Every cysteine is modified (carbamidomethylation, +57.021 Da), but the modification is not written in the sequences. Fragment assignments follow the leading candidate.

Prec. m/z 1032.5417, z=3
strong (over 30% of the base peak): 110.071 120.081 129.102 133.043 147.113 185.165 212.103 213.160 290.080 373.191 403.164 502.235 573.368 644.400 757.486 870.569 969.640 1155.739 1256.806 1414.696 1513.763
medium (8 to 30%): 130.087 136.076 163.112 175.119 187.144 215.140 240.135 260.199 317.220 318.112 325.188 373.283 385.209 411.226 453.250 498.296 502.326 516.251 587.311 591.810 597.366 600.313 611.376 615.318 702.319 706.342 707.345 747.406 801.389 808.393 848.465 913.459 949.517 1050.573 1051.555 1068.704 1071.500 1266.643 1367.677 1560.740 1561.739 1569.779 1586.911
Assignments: 110.071 (imm H), 120.081 (imm F), 129.102 (y1-18), 130.087 (y1-17), 136.076 (imm Y), 147.113 (y1), 187.144 (a2), 215.140 (b2), 260.199 (y2), 317.220 (y3), 848.465 (y8), 949.517 (y9), 1050.573 (y10), 1051.555 (y20-17^2), 1266.643 (y12), 1367.677 (y13), 1569.779 (y15)
Leading candidate: LTPNLQYFVLHSIAMTSETTTTTLDGLK (90%)
Calculated mass: 3094.5897 Da | Explained intensity: 22% | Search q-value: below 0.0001 | Order not shown by the fragments: L1-T2, P3-I13, A14-M15, S17-E18, T21-D25

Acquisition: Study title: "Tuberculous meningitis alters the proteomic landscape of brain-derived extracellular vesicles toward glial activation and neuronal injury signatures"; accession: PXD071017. Sample origin: Oryctolagus cuniculus. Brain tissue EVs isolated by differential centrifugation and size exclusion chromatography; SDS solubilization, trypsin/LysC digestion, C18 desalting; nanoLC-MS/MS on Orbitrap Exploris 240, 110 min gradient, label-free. Conditions of this sample: material: brain-derived extracellular vesicles. Proteolytic enzyme: trypsin. Run on Orbitrap Exploris 240.